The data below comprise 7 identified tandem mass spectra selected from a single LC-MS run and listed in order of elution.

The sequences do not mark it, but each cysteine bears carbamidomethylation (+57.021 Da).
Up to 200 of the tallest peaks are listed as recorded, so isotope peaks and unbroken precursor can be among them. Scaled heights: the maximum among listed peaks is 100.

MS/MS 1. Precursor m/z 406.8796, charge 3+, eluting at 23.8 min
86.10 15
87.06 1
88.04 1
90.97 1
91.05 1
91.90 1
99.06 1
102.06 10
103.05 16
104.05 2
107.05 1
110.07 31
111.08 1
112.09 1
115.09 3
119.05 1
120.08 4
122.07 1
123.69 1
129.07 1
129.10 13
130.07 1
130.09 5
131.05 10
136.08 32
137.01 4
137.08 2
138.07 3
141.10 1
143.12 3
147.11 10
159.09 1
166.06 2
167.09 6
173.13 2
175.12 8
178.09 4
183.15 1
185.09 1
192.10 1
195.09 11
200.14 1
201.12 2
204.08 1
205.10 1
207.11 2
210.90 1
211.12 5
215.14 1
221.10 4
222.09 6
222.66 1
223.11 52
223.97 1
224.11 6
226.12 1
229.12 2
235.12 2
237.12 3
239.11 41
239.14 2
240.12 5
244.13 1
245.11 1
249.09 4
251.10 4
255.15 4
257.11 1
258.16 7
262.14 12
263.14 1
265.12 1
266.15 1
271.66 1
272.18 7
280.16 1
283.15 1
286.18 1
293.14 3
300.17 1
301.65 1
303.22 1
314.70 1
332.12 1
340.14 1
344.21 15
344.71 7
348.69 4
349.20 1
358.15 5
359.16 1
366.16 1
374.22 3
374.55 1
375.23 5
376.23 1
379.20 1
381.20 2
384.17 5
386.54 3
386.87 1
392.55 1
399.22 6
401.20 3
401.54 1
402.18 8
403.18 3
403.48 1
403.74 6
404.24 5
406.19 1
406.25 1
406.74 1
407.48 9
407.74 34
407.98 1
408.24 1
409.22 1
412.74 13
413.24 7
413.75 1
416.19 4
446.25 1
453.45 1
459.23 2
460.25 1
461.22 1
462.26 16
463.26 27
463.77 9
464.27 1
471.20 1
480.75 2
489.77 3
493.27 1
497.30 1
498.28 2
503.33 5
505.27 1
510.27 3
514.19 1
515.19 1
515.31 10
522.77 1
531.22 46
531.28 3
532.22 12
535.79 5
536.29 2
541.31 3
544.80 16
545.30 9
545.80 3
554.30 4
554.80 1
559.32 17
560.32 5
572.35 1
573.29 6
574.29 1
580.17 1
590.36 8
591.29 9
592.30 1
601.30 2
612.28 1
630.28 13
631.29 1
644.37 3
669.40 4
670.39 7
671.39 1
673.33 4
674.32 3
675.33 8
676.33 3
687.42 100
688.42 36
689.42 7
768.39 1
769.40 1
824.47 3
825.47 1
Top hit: [Carbamyl]-SYTHPSSLRK, probability 0.99
Assignments: 147.11 y1, 303.22 y2, 503.33 y4, 590.36 y5, 687.42 y6, 344.21 y6^2, 824.47 y7, 412.74 y7^2, 463.26 y8^2, 544.80 y9^2, 131.05 b1, 129.10 y1-H2O, 130.09 y1-NH3, 286.18 y2-NH3, 572.35 y5-H2O, 669.40 y6-H2O, 670.39 y6-NH3, 403.74 y7-H2O^2, 535.79 y9-H2O^2, 103.05 a1, 401.20 parent-NH3^3, 173.13 internal-SL-CO, 185.09 internal-PS, 201.12 internal-SL, 211.12 internal-TH-CO, 221.10 internal-TH-H2O, 235.12 internal-HP, 237.12 internal-YT-CO, 239.11 internal-TH, 265.12 internal-YT, 384.17 internal-YTH-H2O, 402.18 internal-YTH, 541.31 internal-PSSLR, 86.10 L/I immonium, 110.07 H immonium, 112.09 R-NH3 immonium, 136.08 Y immonium, 104.05 a1 iso1, 111.08 H immonium iso1, 137.08 Y immonium iso1, 240.12 internal-TH iso1, 344.71 y6^2 iso1, 401.54 parent-NH3^3 iso1, 403.18 internal-YTH iso1, 404.24 y7-H2O^2 iso1, 413.24 y7^2 iso1, 413.75 y7^2 iso2, 463.77 y8^2 iso1, 536.29 y9-H2O^2 iso1, 545.30 y9^2 iso1, 545.80 y9^2 iso2, 671.39 y6-NH3 iso1, 688.42 y6 iso1, 689.42 y6 iso2, 825.47 y7 iso1

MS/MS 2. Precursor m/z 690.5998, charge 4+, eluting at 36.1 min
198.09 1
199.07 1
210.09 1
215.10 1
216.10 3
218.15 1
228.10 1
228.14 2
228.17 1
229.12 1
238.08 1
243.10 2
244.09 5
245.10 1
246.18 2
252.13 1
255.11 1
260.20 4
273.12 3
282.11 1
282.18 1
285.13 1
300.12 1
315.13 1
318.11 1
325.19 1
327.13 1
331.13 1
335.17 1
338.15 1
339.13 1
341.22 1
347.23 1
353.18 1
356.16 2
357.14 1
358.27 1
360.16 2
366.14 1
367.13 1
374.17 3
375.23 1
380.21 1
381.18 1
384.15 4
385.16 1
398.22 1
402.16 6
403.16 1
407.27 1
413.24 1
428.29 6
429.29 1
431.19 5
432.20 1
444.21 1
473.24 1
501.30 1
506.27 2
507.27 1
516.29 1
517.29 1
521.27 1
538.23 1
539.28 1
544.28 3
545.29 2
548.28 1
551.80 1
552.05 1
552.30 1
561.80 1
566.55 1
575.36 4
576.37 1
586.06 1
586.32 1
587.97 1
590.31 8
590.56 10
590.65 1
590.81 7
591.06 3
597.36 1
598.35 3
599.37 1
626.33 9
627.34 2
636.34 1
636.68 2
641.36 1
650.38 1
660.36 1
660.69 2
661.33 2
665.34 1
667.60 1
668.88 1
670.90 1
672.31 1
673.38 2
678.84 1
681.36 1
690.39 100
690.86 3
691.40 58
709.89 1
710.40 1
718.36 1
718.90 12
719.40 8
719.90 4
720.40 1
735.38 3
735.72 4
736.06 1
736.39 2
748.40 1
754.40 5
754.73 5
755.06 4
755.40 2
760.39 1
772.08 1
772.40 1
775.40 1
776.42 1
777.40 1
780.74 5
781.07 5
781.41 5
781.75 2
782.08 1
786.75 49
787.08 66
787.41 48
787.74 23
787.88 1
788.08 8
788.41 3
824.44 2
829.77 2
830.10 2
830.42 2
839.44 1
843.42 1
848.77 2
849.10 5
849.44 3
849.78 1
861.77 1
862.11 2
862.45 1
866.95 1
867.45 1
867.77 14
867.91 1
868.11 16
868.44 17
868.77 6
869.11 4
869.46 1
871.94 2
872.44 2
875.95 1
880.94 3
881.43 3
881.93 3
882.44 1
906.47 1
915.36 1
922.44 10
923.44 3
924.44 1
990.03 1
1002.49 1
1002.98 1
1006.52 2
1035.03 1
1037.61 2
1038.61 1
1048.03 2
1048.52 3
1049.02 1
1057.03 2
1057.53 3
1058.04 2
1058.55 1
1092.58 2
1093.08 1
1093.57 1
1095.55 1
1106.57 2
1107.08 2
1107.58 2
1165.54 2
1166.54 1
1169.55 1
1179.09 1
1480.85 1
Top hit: SAGGEPGPEAGRAADGGERPLAASPPGTVK, probability 0.90
Assignments: 246.18 y2, 347.23 y3, 501.30 y5, 598.35 y6, 1037.61 y11, 597.36 y12^2, 718.90 y15^2, 776.42 y16^2, 636.34 y20^3, 735.38 y23^3, 754.40 y24^3, 786.75 y25^3, 829.77 y26^3, 848.77 y27^3, 867.77 y28^3, 216.10 b3, 273.12 b4, 402.16 b5, 1002.49 b22^2, 228.17 y2-H2O, 709.89 y15-H2O^2, 198.09 b3-H2O, 255.11 b4-H2O, 384.15 b5-H2O, 538.23 b7-H2O, 1169.55 b26-H2O^2, 374.17 a5, 244.09 internal-GGE, 252.13 internal-PGP, 282.18 internal-PLA, 315.13 internal-AGGE, 353.18 internal-ASPP, 245.10 internal-GGE iso1, 385.16 b5-H2O iso1, 719.40 y15^2 iso1, 719.90 y15^2 iso2, 720.40 y15^2 iso3, 735.72 y23^3 iso1, 736.06 y23^3 iso2, 736.39 y23^3 iso3, 754.73 y24^3 iso1, 755.06 y24^3 iso2, 755.40 y24^3 iso3, 787.08 y25^3 iso1, 787.41 y25^3 iso2, 787.74 y25^3 iso3, 830.10 y26^3 iso1, 849.10 y27^3 iso1, 849.44 y27^3 iso2, 849.78 y27^3 iso3, 868.11 y28^3 iso1, 868.44 y28^3 iso2, 868.77 y28^3 iso3, 1038.61 y11 iso1

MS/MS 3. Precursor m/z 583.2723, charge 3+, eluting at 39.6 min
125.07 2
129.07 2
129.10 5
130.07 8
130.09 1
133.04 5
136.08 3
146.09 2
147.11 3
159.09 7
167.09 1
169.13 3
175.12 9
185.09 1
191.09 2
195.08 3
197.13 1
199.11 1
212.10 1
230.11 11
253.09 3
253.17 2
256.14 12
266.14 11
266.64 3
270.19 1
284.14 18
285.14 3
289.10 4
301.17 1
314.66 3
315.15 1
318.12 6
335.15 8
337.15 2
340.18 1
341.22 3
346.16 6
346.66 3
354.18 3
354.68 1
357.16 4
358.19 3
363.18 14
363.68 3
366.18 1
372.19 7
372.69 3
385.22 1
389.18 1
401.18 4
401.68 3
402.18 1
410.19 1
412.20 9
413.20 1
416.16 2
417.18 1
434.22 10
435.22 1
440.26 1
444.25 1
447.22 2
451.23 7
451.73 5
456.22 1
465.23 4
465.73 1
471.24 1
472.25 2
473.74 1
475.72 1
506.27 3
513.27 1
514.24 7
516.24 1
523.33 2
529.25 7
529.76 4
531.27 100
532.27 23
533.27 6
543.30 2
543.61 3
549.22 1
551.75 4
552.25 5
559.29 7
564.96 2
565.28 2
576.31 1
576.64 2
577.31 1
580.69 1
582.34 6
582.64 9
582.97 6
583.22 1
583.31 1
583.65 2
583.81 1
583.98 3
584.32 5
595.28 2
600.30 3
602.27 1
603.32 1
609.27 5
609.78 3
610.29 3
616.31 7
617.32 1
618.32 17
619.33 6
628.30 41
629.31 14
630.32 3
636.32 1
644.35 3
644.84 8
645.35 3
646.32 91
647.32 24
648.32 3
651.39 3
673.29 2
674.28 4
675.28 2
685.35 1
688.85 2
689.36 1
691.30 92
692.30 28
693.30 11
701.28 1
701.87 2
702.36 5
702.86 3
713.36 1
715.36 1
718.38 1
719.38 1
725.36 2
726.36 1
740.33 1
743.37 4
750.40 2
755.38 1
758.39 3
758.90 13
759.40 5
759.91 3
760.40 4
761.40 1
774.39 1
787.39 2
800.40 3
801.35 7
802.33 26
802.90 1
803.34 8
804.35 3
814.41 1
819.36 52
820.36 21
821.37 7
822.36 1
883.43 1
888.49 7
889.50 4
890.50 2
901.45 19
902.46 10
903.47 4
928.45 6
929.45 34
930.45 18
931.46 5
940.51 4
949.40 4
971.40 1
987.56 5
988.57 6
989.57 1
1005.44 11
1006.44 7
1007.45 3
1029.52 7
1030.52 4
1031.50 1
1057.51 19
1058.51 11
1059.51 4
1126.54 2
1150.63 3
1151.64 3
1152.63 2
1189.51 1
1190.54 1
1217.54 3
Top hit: LRDSSSPWQCPVCR, probability 0.99
Assignments: 175.12 y1, 335.15 y2, 434.22 y3, 531.27 y4, 266.14 y4^2, 691.30 y5, 346.16 y5^2, 819.36 y6, 410.19 y6^2, 1005.44 y7, 551.75 y8^2, 270.19 b2, 385.22 b3, 472.25 b4, 559.29 b5, 646.32 b6, 743.37 b7, 372.19 b7^2, 929.45 b8, 465.23 b8^2, 1057.51 b9, 529.25 b9^2, 1217.54 b10, 609.27 b10^2, 318.12 y2-NH3, 514.24 y4-NH3, 674.28 y5-NH3, 802.33 y6-NH3, 673.29 y11-H2O^2, 253.17 b2-NH3, 628.30 b6-H2O, 314.66 b6-H2O^2, 315.15 b6-NH3^2, 725.36 b7-H2O, 363.18 b7-H2O^2, 456.22 b8-H2O^2, 618.32 a6, 901.45 a8, 1029.52 a9, 169.13 internal-PV-CO, 185.09 internal-SP, 197.13 internal-PV, 256.14 internal-PW-CO, 284.14 internal-PW, 289.10 internal-QC, 357.16 internal-CPV, 412.20 internal-PWQ, 133.04 C(cam) immonium, 159.09 W immonium, 266.64 y4^2 iso1, 285.14 internal-PW iso1, 346.66 y5^2 iso1, 363.68 b7-H2O^2 iso1, 372.69 b7^2 iso1, 413.20 internal-PWQ iso1, 435.22 y3 iso1, 465.73 b8^2 iso1, 529.76 b9^2 iso1, 532.27 y4 iso1, 533.27 y4 iso2, 609.78 b10^2 iso1, 619.33 a6 iso1, 629.31 b6-H2O iso1, 630.32 b6-H2O iso2, 647.32 b6 iso1, 648.32 b6 iso2, 675.28 y5-NH3 iso1, 692.30 y5 iso1, 726.36 b7-H2O iso1, 803.34 y6-NH3 iso1, 804.35 y6-NH3 iso2, 820.36 y6 iso1, 821.37 y6 iso2, 902.46 a8 iso1, 903.47 a8 iso2, 930.45 b8 iso1, 931.46 b8 iso2, 1006.44 y7 iso1, 1030.52 a9 iso1, 1058.51 b9 iso1, 1059.51 b9 iso2

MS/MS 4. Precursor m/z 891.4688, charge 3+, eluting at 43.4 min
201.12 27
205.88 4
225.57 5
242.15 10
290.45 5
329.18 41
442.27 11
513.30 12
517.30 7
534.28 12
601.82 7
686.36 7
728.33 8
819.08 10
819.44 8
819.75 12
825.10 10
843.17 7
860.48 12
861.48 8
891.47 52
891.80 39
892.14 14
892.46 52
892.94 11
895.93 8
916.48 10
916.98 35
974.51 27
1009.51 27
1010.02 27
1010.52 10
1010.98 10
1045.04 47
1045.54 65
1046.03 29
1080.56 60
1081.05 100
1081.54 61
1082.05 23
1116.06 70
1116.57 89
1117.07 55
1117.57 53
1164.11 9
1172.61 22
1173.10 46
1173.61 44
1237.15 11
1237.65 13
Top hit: SLQLAAAADLSENKREDGSAKQELK, probability 0.90
Assignments: 517.30 y4, 860.48 y8, 916.48 y16^2, 1009.51 y18^2, 1045.04 y19^2, 1080.56 y20^2, 1116.06 y21^2, 1172.61 y22^2, 201.12 b2, 329.18 b3, 442.27 b4, 513.30 b5, 686.36 y12-NH3^2, 1164.11 y22-NH3^2, 891.47 parent^3, 242.15 internal-LQ, 861.48 y8 iso1, 891.80 parent^3 iso1, 892.14 parent^3 iso2, 1045.54 y19^2 iso1, 1046.03 y19^2 iso2, 1081.05 y20^2 iso1, 1116.57 y21^2 iso1, 1117.07 y21^2 iso2, 1117.57 y21^2 iso3

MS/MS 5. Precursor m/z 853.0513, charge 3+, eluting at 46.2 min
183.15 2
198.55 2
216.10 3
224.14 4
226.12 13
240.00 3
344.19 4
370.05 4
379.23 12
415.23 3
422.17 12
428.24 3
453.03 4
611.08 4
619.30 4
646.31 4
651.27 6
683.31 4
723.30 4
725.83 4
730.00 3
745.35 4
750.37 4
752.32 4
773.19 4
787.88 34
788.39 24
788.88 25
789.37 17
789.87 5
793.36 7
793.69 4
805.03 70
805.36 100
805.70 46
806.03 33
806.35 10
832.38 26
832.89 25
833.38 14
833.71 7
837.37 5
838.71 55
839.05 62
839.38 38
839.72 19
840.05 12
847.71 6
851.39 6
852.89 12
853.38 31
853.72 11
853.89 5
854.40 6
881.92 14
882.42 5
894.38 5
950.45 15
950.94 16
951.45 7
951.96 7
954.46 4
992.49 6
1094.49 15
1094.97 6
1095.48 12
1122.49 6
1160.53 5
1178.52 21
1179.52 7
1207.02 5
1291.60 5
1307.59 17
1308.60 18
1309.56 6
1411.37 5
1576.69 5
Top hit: [Carbamyl]-TPQCQHVSPGMLGSINRNDCDK, probability 0.90
Assignments: 422.17 y3, 1178.52 y10, 1291.60 y11, 646.31 y11^2, 1576.69 y14, 832.38 y15^2, 881.92 y16^2, 950.45 y17^2, 1094.49 y19^2, 1207.02 y21^2, 805.03 y21^3, 894.38 b7, 1160.53 y10-H2O, 651.27 internal-PQCQH, 805.36 y21^3 iso1, 805.70 y21^3 iso2, 806.03 y21^3 iso3, 832.89 y15^2 iso1, 882.42 y16^2 iso1, 950.94 y17^2 iso1, 951.45 y17^2 iso2, 951.96 y17^2 iso3, 1179.52 y10 iso1

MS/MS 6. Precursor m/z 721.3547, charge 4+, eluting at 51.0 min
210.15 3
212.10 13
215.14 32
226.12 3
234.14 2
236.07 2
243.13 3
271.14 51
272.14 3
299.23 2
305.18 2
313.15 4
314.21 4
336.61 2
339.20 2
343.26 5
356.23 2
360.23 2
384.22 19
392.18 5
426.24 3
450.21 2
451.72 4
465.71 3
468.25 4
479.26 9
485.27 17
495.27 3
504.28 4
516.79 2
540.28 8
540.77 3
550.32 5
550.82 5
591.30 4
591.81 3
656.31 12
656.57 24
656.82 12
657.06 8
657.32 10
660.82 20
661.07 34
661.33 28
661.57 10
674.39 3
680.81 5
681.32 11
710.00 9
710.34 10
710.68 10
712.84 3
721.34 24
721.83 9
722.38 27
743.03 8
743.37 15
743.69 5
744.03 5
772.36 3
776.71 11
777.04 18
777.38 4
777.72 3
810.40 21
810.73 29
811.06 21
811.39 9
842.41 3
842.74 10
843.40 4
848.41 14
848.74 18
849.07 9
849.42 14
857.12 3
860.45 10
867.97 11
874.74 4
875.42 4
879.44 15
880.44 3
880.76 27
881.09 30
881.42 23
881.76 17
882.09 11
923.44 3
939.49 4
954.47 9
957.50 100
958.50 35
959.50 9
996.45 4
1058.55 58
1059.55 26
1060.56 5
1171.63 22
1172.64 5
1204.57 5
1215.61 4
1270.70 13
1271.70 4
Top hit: EIPNTTVSNFRGSMGNSIMRPNSSASK, probability 0.90
Assignments: 234.14 y2, 305.18 y3, 710.00 y20^3, 743.03 y21^3, 776.71 y22^3, 810.40 y23^3, 848.41 y24^3, 880.76 y25^3, 660.82 y25^4, 243.13 b2, 215.14 a2, 661.07 y25^4 iso1, 661.33 y25^4 iso2, 661.57 y25^4 iso3, 710.34 y20^3 iso1, 710.68 y20^3 iso2, 743.37 y21^3 iso1, 743.69 y21^3 iso2, 744.03 y21^3 iso3, 777.04 y22^3 iso1, 777.38 y22^3 iso2, 777.72 y22^3 iso3, 810.73 y23^3 iso1, 811.06 y23^3 iso2, 848.74 y24^3 iso1, 849.07 y24^3 iso2, 881.09 y25^3 iso1, 881.42 y25^3 iso2, 881.76 y25^3 iso3

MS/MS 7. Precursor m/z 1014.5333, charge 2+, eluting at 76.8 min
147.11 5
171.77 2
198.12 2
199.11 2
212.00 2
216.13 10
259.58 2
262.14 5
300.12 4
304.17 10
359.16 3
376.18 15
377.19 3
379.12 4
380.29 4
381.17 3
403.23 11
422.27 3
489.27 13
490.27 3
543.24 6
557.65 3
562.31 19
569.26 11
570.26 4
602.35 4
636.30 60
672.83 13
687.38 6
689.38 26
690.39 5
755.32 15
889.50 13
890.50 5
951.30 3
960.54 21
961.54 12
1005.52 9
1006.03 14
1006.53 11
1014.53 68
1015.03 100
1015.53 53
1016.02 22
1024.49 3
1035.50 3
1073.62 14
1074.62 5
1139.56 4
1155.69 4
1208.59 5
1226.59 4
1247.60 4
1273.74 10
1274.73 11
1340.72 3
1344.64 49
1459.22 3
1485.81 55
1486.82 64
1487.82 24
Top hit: [Gln->pyro-Glu]-QESSKPDSLLASISLLNDK, probability 0.99
Assignments: 147.11 y1, 262.14 y2, 376.18 y3, 489.27 y4, 602.35 y5, 689.38 y6, 889.50 y8, 960.54 y9, 1073.62 y10, 1273.74 y12, 1485.81 y14, 543.24 b5, 755.32 b7, 1139.56 b11, 1226.59 b12, 359.16 y3-NH3, 1208.59 b12-H2O, 300.12 a3, 1005.52 parent-H2O^2, 1006.03 parent-NH3^2, 1014.53 parent^2, 198.12 internal-SK-H2O, 216.13 internal-SK, 377.19 y3 iso1, 490.27 y4 iso1, 690.39 y6 iso1, 890.50 y8 iso1, 961.54 y9 iso1, 1006.53 parent-NH3^2 iso1, 1015.03 parent^2 iso1, 1015.53 parent^2 iso2, 1016.02 parent^2 iso3, 1074.62 y10 iso1, 1486.82 y14 iso1, 1487.82 y14 iso2

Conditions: The sample was prepared from Homo sapiens. Protease: trypsin. The fragmentation method was HCD.